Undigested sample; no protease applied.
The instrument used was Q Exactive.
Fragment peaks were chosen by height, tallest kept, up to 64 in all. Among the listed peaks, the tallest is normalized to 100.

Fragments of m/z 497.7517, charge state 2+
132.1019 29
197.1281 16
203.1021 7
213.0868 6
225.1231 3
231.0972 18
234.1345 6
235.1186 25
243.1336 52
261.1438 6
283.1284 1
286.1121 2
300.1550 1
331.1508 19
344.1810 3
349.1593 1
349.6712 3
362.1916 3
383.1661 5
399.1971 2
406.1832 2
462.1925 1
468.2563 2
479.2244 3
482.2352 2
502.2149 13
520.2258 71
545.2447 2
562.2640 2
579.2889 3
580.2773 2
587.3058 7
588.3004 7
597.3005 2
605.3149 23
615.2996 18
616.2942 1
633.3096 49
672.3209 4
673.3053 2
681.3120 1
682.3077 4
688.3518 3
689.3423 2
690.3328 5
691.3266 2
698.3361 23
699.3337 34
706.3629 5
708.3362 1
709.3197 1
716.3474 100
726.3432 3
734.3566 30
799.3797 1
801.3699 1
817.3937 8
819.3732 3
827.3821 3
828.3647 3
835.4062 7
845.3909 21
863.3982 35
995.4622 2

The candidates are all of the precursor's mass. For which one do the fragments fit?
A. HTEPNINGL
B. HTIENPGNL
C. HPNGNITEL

HPNGNITEL (C). Matched ions (b and y): 2 for A, 2 for B and 10 for C.

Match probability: 0.99
Ion assignments: 716.3474 = b7-H2O, 520.2258 = b5, 243.1336 = y2-H2O, 633.3096 = b6, 863.3982 = b8, 734.3566 = b7, 132.1019 = y1, 235.1186 = b2, 605.3149 = a6, 845.3909 = b8-H2O, 331.1508 = b3-H2O, 615.2996 = b6-H2O, 231.0972 = int(TE), 502.2149 = b5-H2O, 835.4062 = a8, 203.1021 = int(TE-CO), 213.0868 = int(TE-H2O), 261.1438 = y2, 706.3629 = a7, 383.1661 = int(PNGN), 362.1916 = y3, 344.1810 = y3-H2O, 399.1971 = int(NGNI), 597.3005 = int(PNGNIT), 286.1121 = int(NGN), 406.1832 = b4, 349.1593 = b3